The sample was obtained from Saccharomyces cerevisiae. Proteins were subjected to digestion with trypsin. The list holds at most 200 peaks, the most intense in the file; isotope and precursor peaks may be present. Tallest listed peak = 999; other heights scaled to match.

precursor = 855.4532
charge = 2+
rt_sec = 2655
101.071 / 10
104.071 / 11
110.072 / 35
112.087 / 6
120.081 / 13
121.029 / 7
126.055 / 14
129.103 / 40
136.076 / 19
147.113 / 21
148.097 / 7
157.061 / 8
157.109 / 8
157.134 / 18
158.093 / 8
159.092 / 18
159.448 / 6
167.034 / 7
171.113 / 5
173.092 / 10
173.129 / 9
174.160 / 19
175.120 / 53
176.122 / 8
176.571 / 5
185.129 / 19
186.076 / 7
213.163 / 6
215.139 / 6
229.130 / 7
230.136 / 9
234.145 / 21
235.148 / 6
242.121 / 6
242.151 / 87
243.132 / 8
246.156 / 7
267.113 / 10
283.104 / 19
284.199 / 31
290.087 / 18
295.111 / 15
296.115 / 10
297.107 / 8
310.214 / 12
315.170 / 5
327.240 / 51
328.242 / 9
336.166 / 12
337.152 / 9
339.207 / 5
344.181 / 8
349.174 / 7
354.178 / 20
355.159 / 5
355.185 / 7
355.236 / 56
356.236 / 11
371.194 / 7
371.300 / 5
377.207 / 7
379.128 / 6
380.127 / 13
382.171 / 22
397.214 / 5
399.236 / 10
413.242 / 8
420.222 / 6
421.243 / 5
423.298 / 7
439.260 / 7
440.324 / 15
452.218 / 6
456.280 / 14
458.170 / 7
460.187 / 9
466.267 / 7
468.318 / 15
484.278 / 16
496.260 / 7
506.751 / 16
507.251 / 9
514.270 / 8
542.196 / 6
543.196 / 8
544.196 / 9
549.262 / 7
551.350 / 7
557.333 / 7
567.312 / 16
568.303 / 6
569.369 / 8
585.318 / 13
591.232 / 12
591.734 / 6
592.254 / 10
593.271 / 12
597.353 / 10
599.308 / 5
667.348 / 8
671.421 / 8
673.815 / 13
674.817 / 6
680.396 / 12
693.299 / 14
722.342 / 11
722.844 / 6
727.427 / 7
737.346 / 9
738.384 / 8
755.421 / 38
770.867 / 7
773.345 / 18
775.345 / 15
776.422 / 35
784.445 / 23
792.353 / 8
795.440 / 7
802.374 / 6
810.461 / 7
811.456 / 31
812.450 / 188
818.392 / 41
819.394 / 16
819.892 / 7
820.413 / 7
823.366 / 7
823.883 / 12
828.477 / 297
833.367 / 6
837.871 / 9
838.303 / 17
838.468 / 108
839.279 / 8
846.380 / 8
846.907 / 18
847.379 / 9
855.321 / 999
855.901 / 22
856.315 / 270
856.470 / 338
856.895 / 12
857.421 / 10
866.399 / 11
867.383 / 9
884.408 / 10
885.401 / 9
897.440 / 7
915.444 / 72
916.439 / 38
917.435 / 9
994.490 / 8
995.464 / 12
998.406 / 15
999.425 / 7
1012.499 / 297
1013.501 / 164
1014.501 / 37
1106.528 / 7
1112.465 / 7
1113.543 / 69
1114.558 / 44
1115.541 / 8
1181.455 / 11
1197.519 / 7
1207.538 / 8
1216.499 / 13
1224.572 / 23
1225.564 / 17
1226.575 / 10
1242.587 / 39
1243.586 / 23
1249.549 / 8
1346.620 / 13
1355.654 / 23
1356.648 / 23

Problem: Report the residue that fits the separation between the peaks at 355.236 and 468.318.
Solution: A difference of 113.082 is observed; it matches leucine or isoleucine (L/I), residue mass 113.084.

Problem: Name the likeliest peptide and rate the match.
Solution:
1. ALGLLETPPPQESTEK (prob. 99%)

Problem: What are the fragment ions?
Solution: 101.071 (imm(Q)) | 129.103 (y1-H2O) | 147.113 (y1) | 157.134 (a2) | 185.129 (b2) | 242.151 (b3) | 284.199 (int(LGL)) | 327.240 (a4) | 328.242 (a4 M+1) | 337.152 (int(PQE-H2O)) | 344.181 (int(LET)) | 355.159 (int(PQE)) | 355.236 (b4) | 356.236 (b4 M+1) | 377.207 (y3) | 413.242 (int(GLLE)) | 420.222 (int(PPPQ)) | 440.324 (a5) | 452.218 (int(PPQE)) | 468.318 (b5) | 506.751 (y9++) | 507.251 (y9++ M+1) | 569.369 (a6) | 593.271 (y5) | 597.353 (b6) | 680.396 (b7-H2O) | 818.392 (y7) | 819.394 (y7 M+1) | 897.440 (y8-H2O) | 915.444 (y8) | 994.490 (y9-H2O) | 995.464 (y9-NH3) | 1012.499 (y9) | 1013.501 (y9 M+1) | 1014.501 (y9 M+2) | 1113.543 (y10) | 1224.572 (y11-H2O) | 1242.587 (y11) | 1243.586 (y11 M+1) | 1355.654 (y12) | 1356.648 (y12 M+1)